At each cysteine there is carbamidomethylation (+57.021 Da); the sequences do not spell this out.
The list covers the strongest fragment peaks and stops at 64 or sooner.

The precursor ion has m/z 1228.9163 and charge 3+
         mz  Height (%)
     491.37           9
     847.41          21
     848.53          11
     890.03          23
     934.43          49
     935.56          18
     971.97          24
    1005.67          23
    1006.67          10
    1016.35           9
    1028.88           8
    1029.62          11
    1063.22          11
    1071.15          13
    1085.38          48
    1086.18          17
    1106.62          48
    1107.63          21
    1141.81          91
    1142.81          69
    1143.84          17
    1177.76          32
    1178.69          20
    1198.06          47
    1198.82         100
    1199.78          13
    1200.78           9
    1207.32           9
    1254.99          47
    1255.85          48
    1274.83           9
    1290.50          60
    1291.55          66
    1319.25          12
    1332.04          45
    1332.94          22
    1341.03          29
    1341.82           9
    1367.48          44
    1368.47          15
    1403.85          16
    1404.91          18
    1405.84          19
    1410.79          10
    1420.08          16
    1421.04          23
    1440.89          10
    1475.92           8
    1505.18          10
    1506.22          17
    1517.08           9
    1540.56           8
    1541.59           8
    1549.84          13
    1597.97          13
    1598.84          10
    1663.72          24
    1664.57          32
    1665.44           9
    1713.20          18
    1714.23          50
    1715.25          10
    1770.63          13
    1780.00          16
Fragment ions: 491.37 (y4), 847.41 (y8), 1005.67 (y10), 1106.62 (y11), 1177.76 (y12), 1403.85 (y14), 1440.89 (y27(2+)), 1663.72 (b14), 890.03 (b15(2+)), 1028.88 (b18(2+)), 1085.38 (b19(2+)), 1141.81 (b20(2+)), 1198.06 (b21(2+)), 1254.99 (b22(2+)), 1341.03 (b24(2+)), 1420.08 (b26(2+)), 1597.97 (b30(2+)), 1713.20 (b32(2+)), 1410.79 (b26-H2O(2+)), 934.43 (y9 or b8), 1290.50 (y13 or b23(2+)), 1505.18 (b28(2+) or y28(2+)), 1540.56 (y29(2+) or b29(2+)), 848.53 (y8 M+1), 1006.67 (y10 M+1), 1107.63 (y11 M+1), 1178.69 (y12 M+1)
Proposed peptide: CQFGLAQECLHHAQ(-nh3)DYGGLLLLATASGNANMVNK [0.30] or CQ(-nh3)FGLAQECLHHAQDYGGLLLLATASGNANMVNK [0.20] or CQFGLAQ(-nh3)ECLHHAQDYGGLLLLATASGNANMVNK [0.15]
Localization is not certain.
Precursor neutral mass: 3683.727 Da

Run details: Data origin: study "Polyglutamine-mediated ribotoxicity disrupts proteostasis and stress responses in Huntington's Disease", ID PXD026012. Species listed for the study: Homo sapiens and Mus musculus. Polysome or detergent-resistant aggregate proteins precipitated with methanol-chloroform, reduced, alkylated and trypsin digested in urea. Peptides were separated by nanoLC on a C18 EASY-Spray column and analysed by data-dependent MS/MS on a Q Exactive Plus or Orbitrap Elite. Experimental condition: method: CID, ion trap MS/MS peak list (MaxQuant). Digestion of the proteins employed trypsin. Low-resolution MS/MS; allow 0.5 m/z on fragment masses.